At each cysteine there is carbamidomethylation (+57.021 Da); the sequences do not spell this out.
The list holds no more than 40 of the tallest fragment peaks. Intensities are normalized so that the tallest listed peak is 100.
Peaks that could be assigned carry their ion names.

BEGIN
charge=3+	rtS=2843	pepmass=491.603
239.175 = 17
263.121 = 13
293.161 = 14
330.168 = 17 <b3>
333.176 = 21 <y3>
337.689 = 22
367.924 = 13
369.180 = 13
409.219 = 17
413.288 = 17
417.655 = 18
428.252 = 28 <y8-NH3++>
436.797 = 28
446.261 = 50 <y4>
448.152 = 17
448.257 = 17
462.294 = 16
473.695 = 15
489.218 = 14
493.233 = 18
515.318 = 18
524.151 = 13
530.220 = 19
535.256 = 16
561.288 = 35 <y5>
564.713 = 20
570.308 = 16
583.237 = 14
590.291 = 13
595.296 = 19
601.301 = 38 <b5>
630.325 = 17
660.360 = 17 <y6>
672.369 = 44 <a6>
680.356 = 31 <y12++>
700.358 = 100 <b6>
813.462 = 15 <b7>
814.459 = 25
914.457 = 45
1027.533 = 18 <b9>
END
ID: ITDRDVIVDIN[+0.9840]AK [95%]
Formula: C63H109N17O23
Bond coverage: 8 of 12
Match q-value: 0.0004
Precursor neutral mass: 1471.787 Da
Stretches of unproven order: T2-D3, R4-D5, N11-K13

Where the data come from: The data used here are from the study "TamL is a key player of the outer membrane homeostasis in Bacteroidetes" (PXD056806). Derived from Flavobacterium johnsoniae. Sample details: medium: CYE medium. Enzyme used for proteolysis: trypsin. The peptides were measured on timsTOF Pro.